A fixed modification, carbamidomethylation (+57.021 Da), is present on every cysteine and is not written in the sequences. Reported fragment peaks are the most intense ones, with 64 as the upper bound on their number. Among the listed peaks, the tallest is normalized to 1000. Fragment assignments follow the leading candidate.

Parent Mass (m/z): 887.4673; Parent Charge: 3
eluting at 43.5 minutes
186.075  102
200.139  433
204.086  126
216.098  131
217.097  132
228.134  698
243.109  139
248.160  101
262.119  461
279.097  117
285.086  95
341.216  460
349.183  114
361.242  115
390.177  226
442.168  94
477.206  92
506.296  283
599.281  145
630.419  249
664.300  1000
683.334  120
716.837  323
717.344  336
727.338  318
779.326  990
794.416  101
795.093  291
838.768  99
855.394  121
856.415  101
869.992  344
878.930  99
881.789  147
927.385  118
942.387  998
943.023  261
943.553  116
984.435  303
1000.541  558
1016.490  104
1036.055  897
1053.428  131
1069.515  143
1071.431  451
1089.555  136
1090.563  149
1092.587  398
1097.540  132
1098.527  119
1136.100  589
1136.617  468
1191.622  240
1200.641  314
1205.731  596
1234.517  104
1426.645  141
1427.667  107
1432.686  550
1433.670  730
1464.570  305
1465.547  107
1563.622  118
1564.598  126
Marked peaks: 1036.055: y19(2+); 1205.731: y11; 1136.100: y21(2+); 1000.541: y18(2+); 262.119: b2; 1092.587: y20(2+); 943.023: y17(2+); 630.419: y6; 1191.622: y22-NH3(2+); 390.177: b3; 881.789: prec-NH3(3+); 361.242: y3; 248.160: y2; 477.206: b4
Call: FNQSLADFSESTKPHLIDGIVLTK (0.90)
Modified residues: none
Formula: C120H190N30O38
Theoretical neutral mass: 2659.3857 Da
Intensity explained: 27%
Bond coverage: 10 of 23
Neutral mass: 2659.380 Da
Residues the ladder does not order: F1-N2, F8-K13, P14-D18, G19-V21, T23-K24

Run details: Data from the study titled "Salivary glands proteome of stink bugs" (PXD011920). Protease: trypsin. The spectra were recorded on Q Exactive Plus.